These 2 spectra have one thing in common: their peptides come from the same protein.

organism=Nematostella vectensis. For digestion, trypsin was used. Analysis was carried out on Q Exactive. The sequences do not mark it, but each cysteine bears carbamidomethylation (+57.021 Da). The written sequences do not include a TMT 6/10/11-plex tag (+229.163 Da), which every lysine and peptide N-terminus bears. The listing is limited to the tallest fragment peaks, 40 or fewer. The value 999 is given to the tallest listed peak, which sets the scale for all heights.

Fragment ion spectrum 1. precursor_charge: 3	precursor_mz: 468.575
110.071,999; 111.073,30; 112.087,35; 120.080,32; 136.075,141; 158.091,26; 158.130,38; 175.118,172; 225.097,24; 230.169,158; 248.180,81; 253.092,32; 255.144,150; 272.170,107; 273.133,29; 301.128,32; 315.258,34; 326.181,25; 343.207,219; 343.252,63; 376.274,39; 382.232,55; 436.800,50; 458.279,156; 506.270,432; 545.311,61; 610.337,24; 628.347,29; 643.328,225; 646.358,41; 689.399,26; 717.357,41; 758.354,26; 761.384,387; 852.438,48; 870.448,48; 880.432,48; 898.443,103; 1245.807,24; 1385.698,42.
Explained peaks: 175.118 y1, 272.170 y2, 343.207 y3, 506.270 y4, 643.328 y5, 758.354 y6, 343.252 b1, 458.279 b2, 545.311 b3, 646.358 b4, 761.384 b5, 898.443 b6, 158.091 y1-NH3, 255.144 y2-NH3, 326.181 y3-NH3, 628.347 b4-H2O, 880.432 b6-H2O, 315.258 a1, 870.448 a6, 225.097 internal-N(deam)H-CO, 253.092 internal-N(deam)H, 273.133 internal-HY-CO, 301.128 internal-HY, 110.071 immonium H, 112.087 immonium R-NH3, 136.075 immonium Y, 230.169 tag ion, 111.073 immonium H iso1
Proposed sequence: IDSTN(deam)HYAPR [99%]

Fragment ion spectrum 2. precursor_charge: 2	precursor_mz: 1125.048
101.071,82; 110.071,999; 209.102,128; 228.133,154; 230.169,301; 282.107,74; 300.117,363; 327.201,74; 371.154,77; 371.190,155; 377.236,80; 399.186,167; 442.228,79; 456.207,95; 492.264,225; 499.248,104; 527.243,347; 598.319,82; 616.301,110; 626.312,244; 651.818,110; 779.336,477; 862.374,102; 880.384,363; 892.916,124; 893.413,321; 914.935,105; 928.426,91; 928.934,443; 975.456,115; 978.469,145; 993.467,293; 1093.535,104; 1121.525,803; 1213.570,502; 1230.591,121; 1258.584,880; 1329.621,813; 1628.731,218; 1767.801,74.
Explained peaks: 377.236 b1, 492.264 b2, 779.336 b5, 880.384 b6, 993.467 b7, 1121.525 b8, 1258.584 b9, 1329.621 b10, 1628.731 b13, 892.916 b15^2, 928.426 b16^2, 862.374 b6-H2O, 975.456 b7-H2O, 1767.801 b15-NH3, 1093.535 a8, 1230.591 a9, 209.102 internal-HA, 228.133 internal-VGA, 282.107 internal-PSD-H2O, 300.117 internal-PSD, 327.201 internal-VGAV, 371.154 internal-APSD, 399.186 internal-PSDV, 456.207 internal-PSDVG, 527.243 internal-PSDVGA, 101.071 immonium Q, 110.071 immonium H, 230.169 tag ion
Proposed sequence: FDDGDTIQHAPSDVGAVIY [99%]

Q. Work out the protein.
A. Tudor domain-containing protein (NEMVEDRAFT_v1g248415, A7T0X8).

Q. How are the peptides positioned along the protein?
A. FDDGDTIQHAPSDVGAVIY (206-224), IDSTNHYAPR (375-384).

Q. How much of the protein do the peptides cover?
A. Residue count: 29 covered of 747 total (4%).